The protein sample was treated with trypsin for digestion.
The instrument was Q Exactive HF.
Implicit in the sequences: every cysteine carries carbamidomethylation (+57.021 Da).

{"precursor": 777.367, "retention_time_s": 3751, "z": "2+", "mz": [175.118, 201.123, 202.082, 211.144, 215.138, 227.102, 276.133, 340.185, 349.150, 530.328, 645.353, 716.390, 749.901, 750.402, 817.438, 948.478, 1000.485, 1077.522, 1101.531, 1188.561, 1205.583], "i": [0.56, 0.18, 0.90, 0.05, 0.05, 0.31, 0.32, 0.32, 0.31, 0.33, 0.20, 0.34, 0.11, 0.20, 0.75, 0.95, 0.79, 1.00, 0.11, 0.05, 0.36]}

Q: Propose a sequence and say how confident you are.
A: SNFQEMTADLLER (99%)

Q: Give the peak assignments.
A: 175.12 -> y1; 202.08 -> b2; 276.13 -> internal-FQ; 349.15 -> b3; 530.33 -> y4; 645.35 -> y5; 716.39 -> y6; 817.44 -> y7; 948.48 -> y8; 1077.52 -> y9; 1188.56 -> y10-NH3; 1205.58 -> y10